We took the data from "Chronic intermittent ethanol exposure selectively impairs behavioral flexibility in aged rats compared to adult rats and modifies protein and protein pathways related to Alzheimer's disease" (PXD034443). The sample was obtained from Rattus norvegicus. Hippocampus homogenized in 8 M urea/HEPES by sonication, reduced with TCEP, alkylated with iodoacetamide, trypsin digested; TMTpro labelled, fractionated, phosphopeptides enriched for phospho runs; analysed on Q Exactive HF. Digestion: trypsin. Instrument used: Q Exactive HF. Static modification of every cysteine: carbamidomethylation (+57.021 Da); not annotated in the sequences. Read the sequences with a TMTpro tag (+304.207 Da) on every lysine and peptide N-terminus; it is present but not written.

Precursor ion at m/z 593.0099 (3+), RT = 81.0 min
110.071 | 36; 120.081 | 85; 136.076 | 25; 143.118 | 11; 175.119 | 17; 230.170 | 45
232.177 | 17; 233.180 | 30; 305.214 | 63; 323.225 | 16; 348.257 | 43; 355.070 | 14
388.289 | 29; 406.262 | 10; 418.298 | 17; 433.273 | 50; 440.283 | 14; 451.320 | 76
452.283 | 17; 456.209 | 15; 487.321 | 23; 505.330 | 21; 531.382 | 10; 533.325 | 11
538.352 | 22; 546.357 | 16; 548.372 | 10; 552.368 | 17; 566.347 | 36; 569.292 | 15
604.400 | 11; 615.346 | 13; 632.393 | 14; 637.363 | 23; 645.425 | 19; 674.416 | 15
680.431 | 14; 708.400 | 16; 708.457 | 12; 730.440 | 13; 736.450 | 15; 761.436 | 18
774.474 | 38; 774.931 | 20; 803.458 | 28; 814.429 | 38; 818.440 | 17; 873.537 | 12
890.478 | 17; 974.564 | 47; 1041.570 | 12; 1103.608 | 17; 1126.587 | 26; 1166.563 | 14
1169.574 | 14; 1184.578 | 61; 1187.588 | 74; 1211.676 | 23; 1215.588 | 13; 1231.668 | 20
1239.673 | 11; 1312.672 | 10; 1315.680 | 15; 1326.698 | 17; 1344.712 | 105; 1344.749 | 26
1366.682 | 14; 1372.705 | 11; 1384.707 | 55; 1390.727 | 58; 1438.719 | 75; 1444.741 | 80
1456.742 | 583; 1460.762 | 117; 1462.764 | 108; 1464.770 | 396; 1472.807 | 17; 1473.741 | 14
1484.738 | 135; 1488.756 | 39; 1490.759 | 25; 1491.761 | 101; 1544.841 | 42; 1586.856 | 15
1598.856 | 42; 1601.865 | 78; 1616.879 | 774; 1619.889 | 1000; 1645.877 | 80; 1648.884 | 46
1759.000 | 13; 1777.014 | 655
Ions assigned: none
Top candidate: no peptide assigned
Measured neutral mass: 1776.008 Da